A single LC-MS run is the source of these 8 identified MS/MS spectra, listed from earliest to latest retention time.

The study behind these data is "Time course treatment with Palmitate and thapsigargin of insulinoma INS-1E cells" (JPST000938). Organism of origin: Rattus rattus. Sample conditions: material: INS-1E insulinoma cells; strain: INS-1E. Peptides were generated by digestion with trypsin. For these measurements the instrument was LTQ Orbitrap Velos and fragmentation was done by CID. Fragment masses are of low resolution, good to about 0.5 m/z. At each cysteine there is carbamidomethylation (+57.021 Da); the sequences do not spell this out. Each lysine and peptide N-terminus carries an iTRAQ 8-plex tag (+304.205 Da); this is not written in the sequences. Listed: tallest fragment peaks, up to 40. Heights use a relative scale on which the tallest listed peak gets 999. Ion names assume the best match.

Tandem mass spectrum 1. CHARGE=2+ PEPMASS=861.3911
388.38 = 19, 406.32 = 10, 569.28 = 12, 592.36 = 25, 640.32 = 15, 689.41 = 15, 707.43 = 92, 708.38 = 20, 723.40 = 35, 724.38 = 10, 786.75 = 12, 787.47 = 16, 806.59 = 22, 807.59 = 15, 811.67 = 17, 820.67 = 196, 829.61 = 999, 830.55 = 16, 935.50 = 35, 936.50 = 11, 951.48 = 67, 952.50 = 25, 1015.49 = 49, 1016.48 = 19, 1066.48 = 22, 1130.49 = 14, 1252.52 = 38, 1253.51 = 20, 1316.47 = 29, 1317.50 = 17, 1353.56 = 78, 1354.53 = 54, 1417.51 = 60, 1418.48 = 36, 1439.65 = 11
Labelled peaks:
569.28  y(4)
640.32  y(5)
1015.49  y(8)
1316.47  y(11)
406.32  b(1)
592.36  b(3)
707.43  b(4)
806.59  b(5)
935.50  b(6)
689.41  b(4)-H2O
708.38  b(4) isotope
936.50  b(6) isotope
1016.48  y(8) isotope
1317.50  y(11) isotope
Plausible peptides: {"TGEDVEM(ox)ACSFR": "90%"}
Mods: oxidation on M7
Error: -1.6 ppm
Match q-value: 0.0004
Observed mass: 1720.768 Da

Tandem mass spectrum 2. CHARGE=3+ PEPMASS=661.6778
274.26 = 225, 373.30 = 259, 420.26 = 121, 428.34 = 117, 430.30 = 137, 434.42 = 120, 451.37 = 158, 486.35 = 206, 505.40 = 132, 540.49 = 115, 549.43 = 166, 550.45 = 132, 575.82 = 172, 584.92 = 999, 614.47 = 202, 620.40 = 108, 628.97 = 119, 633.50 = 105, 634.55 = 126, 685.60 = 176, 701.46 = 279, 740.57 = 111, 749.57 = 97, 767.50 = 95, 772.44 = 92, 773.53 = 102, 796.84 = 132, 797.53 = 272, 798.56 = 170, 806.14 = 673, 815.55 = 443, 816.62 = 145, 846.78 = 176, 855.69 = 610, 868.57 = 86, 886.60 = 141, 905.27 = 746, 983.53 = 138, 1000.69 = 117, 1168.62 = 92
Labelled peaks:
274.26  y(2)
373.30  y(3)
486.35  y(4)
614.47  y(5)
701.46  y(6)
815.55  y(7)
886.60  y(8)
1000.69  y(9)
505.40  b(2)
620.40  b(3)
767.50  b(4)
983.53  b(6)
1168.62  b(8)
584.92  b(8)^2
685.60  b(10)^2
749.57  b(11)^2
806.14  b(12)^2
855.69  b(13)^2
905.27  b(14)^2
540.49  b(7)-H2O^2
575.82  b(8)-H2O^2
549.43  b(7)^2 or y(10)-H2O^2
796.84  y(14)^2 or b(12)-H2O^2
868.57  b(5) or y(8)-H2O
816.62  y(7) isotope
Plausible peptides: {"SLDM(ox)TDNANSQLVVR": "90%"}
Mods: oxidation on M4
Error: +3.5 ppm
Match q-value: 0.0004
Observed mass: 1982.012 Da

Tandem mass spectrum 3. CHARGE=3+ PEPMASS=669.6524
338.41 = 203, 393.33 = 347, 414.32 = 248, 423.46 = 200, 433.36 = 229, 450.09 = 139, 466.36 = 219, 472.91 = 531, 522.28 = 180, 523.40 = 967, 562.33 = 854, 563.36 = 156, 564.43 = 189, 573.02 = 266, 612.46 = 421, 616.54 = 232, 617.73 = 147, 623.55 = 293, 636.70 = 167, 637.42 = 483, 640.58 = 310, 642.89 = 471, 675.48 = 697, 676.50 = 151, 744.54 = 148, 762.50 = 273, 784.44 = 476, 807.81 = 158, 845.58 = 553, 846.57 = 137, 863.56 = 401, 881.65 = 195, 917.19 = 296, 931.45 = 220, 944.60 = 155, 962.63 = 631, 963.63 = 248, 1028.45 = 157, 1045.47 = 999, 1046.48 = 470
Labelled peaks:
393.33  y(3)
522.28  y(4)
637.42  y(5)
784.44  y(6)
931.45  y(7)
466.36  y(7)^2
1045.47  y(8)
523.40  y(8)^2
573.02  y(9)^2
623.55  y(10)^2
433.36  b(1)
562.33  b(2)
675.48  b(3)
338.41  b(3)^2
762.50  b(4)
863.56  b(5)
962.63  b(6)
612.46  b(8)^2
807.81  b(11)^2
881.65  b(12)^2
917.19  b(13)^2
1028.45  y(8)-NH3
744.54  b(4)-H2O
845.58  b(5)-H2O
944.60  b(6)-H2O
563.36  b(2) isotope
676.50  b(3) isotope
963.63  b(6) isotope
1046.48  y(8) isotope
Plausible peptides: {"QELSTVNM(ox)M(ox)DEFAR": "99%"}
Mods: oxidation on M8 and oxidation on M9
Error: -1.9 ppm
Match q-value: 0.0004
Observed mass: 2005.935 Da

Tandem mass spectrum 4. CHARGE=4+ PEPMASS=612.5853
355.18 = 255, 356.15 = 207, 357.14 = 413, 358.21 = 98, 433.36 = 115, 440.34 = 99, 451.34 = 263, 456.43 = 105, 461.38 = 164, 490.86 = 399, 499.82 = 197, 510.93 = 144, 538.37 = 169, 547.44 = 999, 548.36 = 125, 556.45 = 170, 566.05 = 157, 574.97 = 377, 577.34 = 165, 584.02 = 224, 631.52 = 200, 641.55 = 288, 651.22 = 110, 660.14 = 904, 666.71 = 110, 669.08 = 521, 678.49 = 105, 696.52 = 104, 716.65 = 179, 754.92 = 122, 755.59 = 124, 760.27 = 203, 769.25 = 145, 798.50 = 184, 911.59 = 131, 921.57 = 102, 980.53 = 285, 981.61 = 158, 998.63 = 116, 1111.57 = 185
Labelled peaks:
451.34  y(1)
538.37  y(2)
696.52  y(4)
584.02  y(8)^2
669.08  y(10)^2
769.25  y(12)^2
798.50  b(4)
911.59  b(5)
998.63  b(6)
1111.57  b(7)
641.55  b(9)^2
754.92  b(11)^2
577.34  y(3)-H2O
678.49  y(4)-H2O
921.57  y(6)-H2O
574.97  y(8)-H2O^2
660.14  y(10)-H2O^2
980.53  b(6)-H2O
433.36  b(1) or y(1)-H2O
981.61  b(6)-H2O isotope
Plausible peptides: {"QSYDISIVAQVDQTGSK": "99%"}
Mods: only the fixed ones
Error: -1.8 ppm
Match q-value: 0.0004
Observed mass: 2446.312 Da

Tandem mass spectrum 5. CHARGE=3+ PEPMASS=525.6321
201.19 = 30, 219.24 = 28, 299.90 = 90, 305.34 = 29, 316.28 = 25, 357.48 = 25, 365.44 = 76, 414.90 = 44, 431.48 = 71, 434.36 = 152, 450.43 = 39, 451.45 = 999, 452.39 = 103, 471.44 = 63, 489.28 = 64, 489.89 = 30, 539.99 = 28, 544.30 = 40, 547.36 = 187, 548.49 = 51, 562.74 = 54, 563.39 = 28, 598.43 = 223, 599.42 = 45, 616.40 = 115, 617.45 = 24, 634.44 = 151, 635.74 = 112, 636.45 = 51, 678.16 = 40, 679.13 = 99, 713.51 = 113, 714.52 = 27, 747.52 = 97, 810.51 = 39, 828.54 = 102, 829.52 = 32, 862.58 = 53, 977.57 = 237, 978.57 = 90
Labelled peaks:
451.45  y(1)
598.43  y(2)
299.90  y(2)^2
713.51  y(3)
357.48  y(3)^2
828.54  y(4)
414.90  y(4)^2
471.44  y(5)^2
434.36  b(1)
547.36  b(2)
634.44  b(3)
747.52  b(4)
862.58  b(5)
977.57  b(6)
489.28  b(6)^2
810.51  y(4)-H2O
616.40  b(3)-H2O
365.44  b(4)-H2O^2
452.39  y(1) isotope
548.49  b(2) isotope
599.42  y(2) isotope
617.45  b(3)-H2O isotope
714.52  y(3) isotope
829.52  y(4) isotope
978.57  b(6) isotope
Plausible peptides: {"ELSLDDFK": "99%"}
Mods: only the fixed ones
Error: -4.3 ppm
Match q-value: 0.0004
Observed mass: 1573.874 Da

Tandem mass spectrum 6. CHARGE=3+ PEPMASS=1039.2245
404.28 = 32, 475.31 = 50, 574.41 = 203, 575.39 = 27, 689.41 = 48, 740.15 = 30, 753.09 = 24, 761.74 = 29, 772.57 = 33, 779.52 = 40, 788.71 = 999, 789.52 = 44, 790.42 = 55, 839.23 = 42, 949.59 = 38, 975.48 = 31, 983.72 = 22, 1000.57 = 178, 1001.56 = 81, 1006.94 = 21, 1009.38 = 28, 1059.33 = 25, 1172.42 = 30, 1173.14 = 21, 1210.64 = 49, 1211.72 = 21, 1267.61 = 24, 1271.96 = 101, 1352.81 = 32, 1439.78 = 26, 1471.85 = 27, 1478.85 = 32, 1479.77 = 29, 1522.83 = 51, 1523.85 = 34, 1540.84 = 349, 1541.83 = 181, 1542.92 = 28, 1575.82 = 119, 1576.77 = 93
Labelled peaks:
689.41  y(6)
790.42  y(7)
1000.57  y(9)
1210.64  y(11)
1267.61  y(12)
1478.85  y(15)
740.15  y(15)^2
1575.82  y(16)
788.71  y(16)^2
839.23  y(17)^2
1271.96  y(26)^2
404.28  b(1)
475.31  b(2)
574.41  b(3)
772.57  b(5)
1352.81  b(11)
1439.78  b(12)
1540.84  b(13)
779.52  y(16)-H2O^2
1522.83  b(13)-H2O
575.39  b(3) isotope
1001.56  y(9) isotope
1211.72  y(11) isotope
1479.77  y(15) isotope
1523.85  b(13)-H2O isotope
1541.83  b(13) isotope
1576.77  y(16) isotope
Plausible peptides: {"VAVPTGPTPLDSTPPGGGPLPLTGQEEAR": "90%"}
Mods: only the fixed ones
Error: +0.4 ppm
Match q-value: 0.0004
Observed mass: 3114.652 Da

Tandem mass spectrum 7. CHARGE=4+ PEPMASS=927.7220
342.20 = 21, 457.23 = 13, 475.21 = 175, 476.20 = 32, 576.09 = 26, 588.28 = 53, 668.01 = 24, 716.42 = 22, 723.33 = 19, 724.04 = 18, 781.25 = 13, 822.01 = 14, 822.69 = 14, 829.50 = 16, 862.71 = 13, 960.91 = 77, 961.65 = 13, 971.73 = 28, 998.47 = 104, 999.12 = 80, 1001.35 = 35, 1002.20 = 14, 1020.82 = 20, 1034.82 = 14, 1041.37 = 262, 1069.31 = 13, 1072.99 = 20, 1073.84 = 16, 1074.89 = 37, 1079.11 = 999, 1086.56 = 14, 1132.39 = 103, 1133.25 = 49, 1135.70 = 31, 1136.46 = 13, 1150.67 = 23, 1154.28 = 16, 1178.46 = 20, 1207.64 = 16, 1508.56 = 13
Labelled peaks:
475.21  y(4)
588.28  y(5)
716.42  y(6)
1150.67  b(7)
576.09  b(7)^2
1001.35  b(14)^2
1132.39  b(16)^2
960.91  b(19)^3
998.47  b(20)^3
1041.37  b(21)^3
476.20  y(4) isotope
Plausible peptides: {"YRELNGLPIM(ox)ESNYFDPSKIQLPEDD": "90%"}
Mods: oxidation on M10
Error: -1.6 ppm
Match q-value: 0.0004
Observed mass: 3706.859 Da

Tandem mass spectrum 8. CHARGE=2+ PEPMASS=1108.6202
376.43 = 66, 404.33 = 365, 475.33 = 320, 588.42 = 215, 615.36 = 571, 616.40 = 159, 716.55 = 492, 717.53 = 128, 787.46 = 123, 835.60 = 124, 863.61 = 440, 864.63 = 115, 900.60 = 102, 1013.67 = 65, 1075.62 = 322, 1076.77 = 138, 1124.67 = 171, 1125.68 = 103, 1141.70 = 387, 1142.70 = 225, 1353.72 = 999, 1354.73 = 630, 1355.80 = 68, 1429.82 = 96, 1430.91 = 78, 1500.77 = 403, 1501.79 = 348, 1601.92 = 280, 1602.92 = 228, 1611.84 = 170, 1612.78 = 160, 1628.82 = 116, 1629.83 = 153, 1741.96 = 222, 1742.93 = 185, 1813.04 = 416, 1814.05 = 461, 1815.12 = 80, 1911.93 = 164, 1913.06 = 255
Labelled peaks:
615.36  y(7)
787.46  y(9)
900.60  y(10)
1013.67  y(11)
1141.70  y(12)
1353.72  y(14)
1500.77  y(15)
1628.82  y(16)
1741.96  y(17)
1813.04  y(18)
404.33  b(1)
475.33  b(2)
588.42  b(3)
716.55  b(4)
863.61  b(5)
1075.62  b(7)
1429.82  b(10)
1601.92  b(12)
1124.67  y(12)-NH3
1611.84  y(16)-NH3
376.43  a(1)
835.60  a(5)
616.40  y(7) isotope
717.53  b(4) isotope
864.63  b(5) isotope
1076.77  b(7) isotope
1125.68  y(12)-NH3 isotope
1142.70  y(12) isotope
1354.73  y(14) isotope
1430.91  b(10) isotope
1501.79  y(15) isotope
1602.92  b(12) isotope
1612.78  y(16)-NH3 isotope
1742.93  y(17) isotope
1814.05  y(18) isotope
Plausible peptides: {"VALQFPDQLLGDAGAVAAR": "99%"}
Mods: only the fixed ones
Error: -0.4 ppm
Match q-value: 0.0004
Observed mass: 2215.226 Da